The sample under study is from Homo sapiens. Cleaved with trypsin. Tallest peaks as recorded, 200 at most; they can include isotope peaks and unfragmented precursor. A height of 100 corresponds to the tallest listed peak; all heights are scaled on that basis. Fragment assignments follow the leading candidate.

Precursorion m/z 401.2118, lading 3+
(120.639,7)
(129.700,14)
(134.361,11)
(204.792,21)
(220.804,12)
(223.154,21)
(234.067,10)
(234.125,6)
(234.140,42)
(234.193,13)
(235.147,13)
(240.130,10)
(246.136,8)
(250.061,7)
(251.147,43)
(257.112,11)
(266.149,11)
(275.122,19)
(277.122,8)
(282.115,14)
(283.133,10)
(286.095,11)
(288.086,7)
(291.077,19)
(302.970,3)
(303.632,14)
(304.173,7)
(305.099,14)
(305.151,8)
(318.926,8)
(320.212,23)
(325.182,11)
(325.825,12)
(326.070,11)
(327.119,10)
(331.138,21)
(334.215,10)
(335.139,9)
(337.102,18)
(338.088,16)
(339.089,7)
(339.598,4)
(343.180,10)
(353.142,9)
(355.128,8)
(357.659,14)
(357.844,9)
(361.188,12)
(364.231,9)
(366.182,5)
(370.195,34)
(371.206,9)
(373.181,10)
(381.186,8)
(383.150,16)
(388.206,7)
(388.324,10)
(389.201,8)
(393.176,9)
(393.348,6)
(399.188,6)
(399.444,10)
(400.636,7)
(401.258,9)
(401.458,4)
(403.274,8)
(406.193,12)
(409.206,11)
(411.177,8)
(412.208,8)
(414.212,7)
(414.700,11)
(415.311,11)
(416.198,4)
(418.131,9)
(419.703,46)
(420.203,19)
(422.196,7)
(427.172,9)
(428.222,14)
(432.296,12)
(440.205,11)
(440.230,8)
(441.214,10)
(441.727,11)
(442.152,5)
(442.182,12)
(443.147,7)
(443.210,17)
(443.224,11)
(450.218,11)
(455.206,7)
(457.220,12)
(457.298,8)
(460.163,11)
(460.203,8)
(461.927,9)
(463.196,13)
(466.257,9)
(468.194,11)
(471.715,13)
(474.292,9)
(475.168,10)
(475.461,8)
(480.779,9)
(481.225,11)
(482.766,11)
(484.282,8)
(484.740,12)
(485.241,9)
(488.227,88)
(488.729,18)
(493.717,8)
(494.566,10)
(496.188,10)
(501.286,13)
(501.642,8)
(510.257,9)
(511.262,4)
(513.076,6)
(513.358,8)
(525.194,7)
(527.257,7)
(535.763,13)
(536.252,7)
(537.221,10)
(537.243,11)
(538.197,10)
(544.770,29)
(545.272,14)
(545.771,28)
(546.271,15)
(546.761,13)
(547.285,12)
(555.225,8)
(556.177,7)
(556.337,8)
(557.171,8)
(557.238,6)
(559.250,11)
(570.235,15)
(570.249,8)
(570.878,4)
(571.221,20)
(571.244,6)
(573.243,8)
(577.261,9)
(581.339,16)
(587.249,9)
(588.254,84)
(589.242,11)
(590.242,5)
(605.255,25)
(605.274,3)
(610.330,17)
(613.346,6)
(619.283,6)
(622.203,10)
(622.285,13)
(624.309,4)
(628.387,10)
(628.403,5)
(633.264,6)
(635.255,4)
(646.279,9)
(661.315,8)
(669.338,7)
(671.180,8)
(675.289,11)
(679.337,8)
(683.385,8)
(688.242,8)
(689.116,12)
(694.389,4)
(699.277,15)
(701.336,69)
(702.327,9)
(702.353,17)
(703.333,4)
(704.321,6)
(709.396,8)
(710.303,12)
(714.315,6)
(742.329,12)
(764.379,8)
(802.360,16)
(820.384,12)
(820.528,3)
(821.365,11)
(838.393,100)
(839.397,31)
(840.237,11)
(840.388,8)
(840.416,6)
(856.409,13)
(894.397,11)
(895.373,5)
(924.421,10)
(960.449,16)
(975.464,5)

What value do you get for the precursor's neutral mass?
By the relation M = (m/z − 1.00728) × 3, M is 1200.614 Da.

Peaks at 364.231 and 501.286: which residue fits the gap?
Taking the difference yields 137.055, in agreement with histidine (H), residue mass 137.059.

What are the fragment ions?
y2: 234.14
y3: 371.21
y4: 428.22
y5: 588.25
y6: 701.34
y7: 838.39
y7^2: 419.70
y8: 975.46
y8^2: 488.23
y9^2: 544.77
b3: 364.23
b4: 501.29
b4^2: 251.15
b8^2: 484.74
y5-H2O: 570.24
y5-NH3: 571.22
y7-H2O: 820.38
y7-NH3: 821.37
y9-H2O^2: 535.76
y9-NH3^2: 536.25
internal-GHS: 282.12
internal-LC[Carbamidomethyl]G: 331.14
internal-LHH: 388.21
internal-HLC[Carbamidomethyl]: 411.18
y7^2 isotope: 420.20
b8^2 isotope: 485.24
y8^2 isotope: 488.73
y9^2 isotope: 545.27
y7 isotope: 839.40

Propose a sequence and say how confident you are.
#1 LLHHLC[Carbamidomethyl]GHSK (99%)

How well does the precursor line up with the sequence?
The computed m/z is 401.2135; the error is therefore -4.2 ppm.

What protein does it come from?
Fanconi anemia group D2 protein (FANCD2, Q9BXW9), residues 1337 to 1346.

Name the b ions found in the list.
b3, b4 and b8.